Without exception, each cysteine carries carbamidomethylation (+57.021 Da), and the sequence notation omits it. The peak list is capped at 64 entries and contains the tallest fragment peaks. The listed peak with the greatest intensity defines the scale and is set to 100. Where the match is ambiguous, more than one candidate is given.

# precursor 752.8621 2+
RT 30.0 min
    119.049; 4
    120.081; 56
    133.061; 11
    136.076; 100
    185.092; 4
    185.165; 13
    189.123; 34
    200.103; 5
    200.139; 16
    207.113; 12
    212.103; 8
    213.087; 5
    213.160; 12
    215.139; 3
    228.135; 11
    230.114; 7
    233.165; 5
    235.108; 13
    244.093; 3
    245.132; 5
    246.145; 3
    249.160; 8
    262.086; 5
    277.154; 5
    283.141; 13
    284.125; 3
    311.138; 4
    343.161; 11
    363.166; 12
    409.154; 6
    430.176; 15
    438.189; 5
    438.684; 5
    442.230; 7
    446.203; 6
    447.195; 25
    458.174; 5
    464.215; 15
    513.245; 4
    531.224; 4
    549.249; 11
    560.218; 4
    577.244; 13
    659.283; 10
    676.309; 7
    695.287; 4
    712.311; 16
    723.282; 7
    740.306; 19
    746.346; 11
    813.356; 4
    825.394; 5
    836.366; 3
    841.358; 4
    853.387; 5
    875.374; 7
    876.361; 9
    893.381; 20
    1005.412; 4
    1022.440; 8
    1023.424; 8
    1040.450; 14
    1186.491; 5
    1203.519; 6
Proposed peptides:
1. YAQTPANM(ox)FYIVA (confidence 99%)
Calculated monoisotopic mass: 1503.7068 Da
Precursor mass error: +1.9 ppm
Intensity explained: 69%
Backbone bonds with an ion: 8 of 12
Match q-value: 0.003
From protein: Non-secretory ribonuclease (RNASE2, P10153)
Residues: 125-137
Observed mass: 1503.710 Da
Specificity: one end was not made by the enzyme
Order not shown by the fragments: Y1-A2, P5-N7, V12-A13
Identified fragments: imm(Y) = 136.076, imm(F) = 120.081, y2 = 189.123, b8 = 893.381, internal PANM(ox)FY = 740.306, internal PANM(ox) = 430.176, b4 = 464.215, b9 = 1040.450, internal PAN = 283.141, internal PANM(ox)F = 577.244, b2 = 235.108, internal IV-CO = 185.165, b3 = 363.166, a2 = 207.113, internal IV = 213.160, b7 = 746.346, b8-NH3 = 876.361, internal YI-CO = 249.160, b9-H2O = 1022.440, b9-NH3 = 1023.424, internal QT-H2O = 212.103, b8-H2O = 875.374, internal QT = 230.114, b10 = 1203.519, internal NM(ox)F = 409.154, b4-H2O = 446.203, b10-NH3 = 1186.491, internal NM(ox) = 262.086, internal AQ = 200.103, internal YI = 277.154, internal M(ox)FY = 458.174, internal FY = 311.138

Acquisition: Derived from Homo sapiens. enzyme=trypsin. Which instrument? Q Exactive HF.